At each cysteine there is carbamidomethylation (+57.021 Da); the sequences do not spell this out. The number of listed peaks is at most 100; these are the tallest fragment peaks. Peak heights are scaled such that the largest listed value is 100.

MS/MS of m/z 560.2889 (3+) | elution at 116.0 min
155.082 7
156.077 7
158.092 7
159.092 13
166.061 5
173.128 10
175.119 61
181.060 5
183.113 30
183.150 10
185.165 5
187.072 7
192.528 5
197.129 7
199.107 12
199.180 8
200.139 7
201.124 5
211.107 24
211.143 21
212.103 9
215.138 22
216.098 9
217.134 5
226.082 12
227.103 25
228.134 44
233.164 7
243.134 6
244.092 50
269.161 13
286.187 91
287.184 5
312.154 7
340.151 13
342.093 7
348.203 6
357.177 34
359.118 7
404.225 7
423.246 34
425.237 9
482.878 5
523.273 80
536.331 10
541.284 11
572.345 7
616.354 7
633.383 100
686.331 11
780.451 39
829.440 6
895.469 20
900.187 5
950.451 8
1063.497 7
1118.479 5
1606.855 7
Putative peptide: LNELADQDFPLHPR[+14.0157] [0.85] / something unlisted [0.15]
Modified residues: methylation on R14 | Formula: C75H115N21O23 | Bond coverage: 7 of 13 | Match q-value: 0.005
Identified fragments:
286.187  y2
423.246  y3
536.331  y4
633.383  y5
780.451  y6
228.134  b2
357.177  b3
269.161  y2-NH3
616.354  y5-NH3
211.107  b2-NH3
340.151  b3-NH3
200.139  a2
183.150  PL-CO internal
187.072  AD internal
211.143  PL internal
215.138  EL-CO internal
216.098  NE-CO internal
226.082  NE-H2O internal
243.134  EL internal
244.092  NE internal
348.203  PLH internal
359.118  DQD internal

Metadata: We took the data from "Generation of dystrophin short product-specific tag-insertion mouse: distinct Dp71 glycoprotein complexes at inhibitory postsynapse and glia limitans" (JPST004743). Biological source: Mus musculus. Protease used: trypsin. The instrument was Q Exactive, and the fragmentation method was HCD.